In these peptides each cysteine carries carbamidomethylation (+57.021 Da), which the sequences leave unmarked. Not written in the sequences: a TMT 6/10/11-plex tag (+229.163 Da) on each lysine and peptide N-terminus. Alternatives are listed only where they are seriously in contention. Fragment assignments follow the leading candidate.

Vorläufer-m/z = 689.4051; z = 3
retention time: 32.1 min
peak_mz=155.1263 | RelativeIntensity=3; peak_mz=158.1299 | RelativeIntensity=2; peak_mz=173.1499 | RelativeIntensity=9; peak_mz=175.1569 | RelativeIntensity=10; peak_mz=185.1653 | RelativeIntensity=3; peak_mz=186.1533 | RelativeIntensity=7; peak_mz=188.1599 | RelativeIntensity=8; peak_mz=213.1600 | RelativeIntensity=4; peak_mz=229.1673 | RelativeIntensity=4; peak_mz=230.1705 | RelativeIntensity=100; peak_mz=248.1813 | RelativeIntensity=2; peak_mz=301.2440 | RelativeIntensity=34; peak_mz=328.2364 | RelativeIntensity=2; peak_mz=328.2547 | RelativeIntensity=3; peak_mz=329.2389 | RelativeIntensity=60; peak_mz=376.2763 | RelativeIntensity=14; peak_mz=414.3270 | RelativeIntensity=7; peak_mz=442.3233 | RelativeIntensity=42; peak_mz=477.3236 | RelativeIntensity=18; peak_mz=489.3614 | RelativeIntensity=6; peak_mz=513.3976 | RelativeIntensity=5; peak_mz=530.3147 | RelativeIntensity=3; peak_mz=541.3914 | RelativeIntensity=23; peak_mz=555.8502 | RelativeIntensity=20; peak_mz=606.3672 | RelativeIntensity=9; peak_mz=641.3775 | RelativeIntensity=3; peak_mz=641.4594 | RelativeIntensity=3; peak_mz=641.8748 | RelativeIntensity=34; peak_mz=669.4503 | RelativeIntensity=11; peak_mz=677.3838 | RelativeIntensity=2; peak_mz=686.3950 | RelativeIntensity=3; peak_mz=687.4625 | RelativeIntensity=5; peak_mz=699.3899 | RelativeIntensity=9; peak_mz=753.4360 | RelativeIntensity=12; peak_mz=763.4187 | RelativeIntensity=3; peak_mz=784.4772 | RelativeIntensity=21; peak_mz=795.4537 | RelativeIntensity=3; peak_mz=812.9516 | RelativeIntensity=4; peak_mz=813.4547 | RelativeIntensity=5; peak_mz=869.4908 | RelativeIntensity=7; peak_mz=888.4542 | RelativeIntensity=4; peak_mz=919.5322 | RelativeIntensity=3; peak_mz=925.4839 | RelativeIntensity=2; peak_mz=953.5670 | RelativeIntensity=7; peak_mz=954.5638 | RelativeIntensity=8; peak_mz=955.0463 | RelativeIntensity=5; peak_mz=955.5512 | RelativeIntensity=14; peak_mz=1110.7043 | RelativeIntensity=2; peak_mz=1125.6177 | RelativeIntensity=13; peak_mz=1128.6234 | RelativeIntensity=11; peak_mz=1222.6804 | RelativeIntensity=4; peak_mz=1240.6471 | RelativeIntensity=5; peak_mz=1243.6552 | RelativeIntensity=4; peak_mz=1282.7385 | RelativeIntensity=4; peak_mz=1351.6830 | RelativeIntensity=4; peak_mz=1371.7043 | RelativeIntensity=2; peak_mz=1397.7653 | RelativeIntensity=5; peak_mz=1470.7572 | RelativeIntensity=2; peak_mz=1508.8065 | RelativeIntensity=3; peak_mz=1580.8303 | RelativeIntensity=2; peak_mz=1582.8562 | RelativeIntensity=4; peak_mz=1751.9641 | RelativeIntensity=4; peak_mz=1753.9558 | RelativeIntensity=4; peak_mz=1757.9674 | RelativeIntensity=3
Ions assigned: {"185.1653": "int IV-CO", "213.1600": "int IV", "230.1705": "intact tag", "301.2440": "a1", "329.2389": "b1", "376.2763": "y1", "414.3270": "a2", "442.3233": "b2", "477.3236": "y2", "513.3976": "a3", "530.3147": "int GDK", "541.3914": "b3", "555.8502": "y5++", "606.3672": "y3", "641.4594": "a4", "641.8748": "y7++", "669.4503": "b4", "677.3838": "int GDKF", "699.3899": "y8++", "753.4360": "y4", "763.4187": "y9++", "784.4772": "b5", "795.4537": "b10++", "812.9516": "y10++", "813.4547": "y10++ isotope", "869.4908": "y11++", "1282.7385": "y7", "1397.7653": "y8", "1508.8065": "y9-NH3"}
Best candidate: VIVQN[Deamidated]GDKFETK, very strong
Formula: C85[13C]12H159N18[15N]3O27; Calculated monoisotopic mass: 2065.2028 Da; Mass error: -4.5 ppm; Bond coverage: 10 of 11; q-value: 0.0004; Source protein: Cellular retinol-binding protein type II (rbp2a, Q8UVG6); Location: 42-53; Taxon: Danio rerio; Precursor neutral mass: 2065.193 Da; Order not shown by the fragments: G6-D7

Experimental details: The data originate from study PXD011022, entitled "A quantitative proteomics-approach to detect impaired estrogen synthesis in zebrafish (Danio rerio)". The sample was taken from Danio rerio. The protease here was trypsin. Spectra were acquired on Q Exactive.